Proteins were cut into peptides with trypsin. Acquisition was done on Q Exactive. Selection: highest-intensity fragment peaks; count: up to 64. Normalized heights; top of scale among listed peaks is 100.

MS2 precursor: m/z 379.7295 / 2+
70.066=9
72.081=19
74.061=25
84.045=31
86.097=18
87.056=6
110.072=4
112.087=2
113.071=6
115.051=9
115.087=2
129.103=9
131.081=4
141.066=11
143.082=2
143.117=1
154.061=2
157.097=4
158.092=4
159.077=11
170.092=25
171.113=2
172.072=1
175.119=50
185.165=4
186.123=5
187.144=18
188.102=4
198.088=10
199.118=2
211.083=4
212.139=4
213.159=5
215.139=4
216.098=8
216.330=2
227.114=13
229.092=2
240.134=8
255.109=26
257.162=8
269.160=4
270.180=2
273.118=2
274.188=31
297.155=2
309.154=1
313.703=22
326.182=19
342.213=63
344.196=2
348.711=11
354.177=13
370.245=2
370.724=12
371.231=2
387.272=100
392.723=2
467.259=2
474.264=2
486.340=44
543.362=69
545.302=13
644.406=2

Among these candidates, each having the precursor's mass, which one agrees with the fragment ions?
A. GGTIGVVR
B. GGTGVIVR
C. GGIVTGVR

Option: B; peptide: GGTGVIVR. The b and y ions that match come to 6 for A, 9 for B and 4 for C.

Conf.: 0.99
Assigned peaks: [(72.081, "imm(V)"), (74.061, "imm(T)"), (86.097, "imm(L/I)"), (87.056, "a2"), (112.087, "imm(R-NH3)"), (115.051, "b2"), (129.103, "internal GV-CO"), (131.081, "internal GT-CO"), (141.066, "internal GT-H2O"), (157.097, "internal GV"), (158.092, "y1-NH3"), (159.077, "internal GT"), (175.119, "y1"), (185.165, "internal VI-CO"), (188.102, "a3"), (198.088, "b3-H2O"), (213.159, "internal VI"), (216.098, "b3"), (255.109, "b4-H2O"), (257.162, "y2-NH3"), (270.180, "internal GVI"), (273.118, "b4"), (274.188, "y2"), (313.703, "y6-H2O(2+)"), (342.213, "y7-H2O(2+)"), (354.177, "b5-H2O"), (370.245, "y3-NH3"), (370.724, "precursor-H2O(2+)"), (371.231, "internal TGVI"), (387.272, "y3"), (467.259, "b6-H2O"), (486.340, "y4"), (543.362, "y5"), (644.406, "y6")]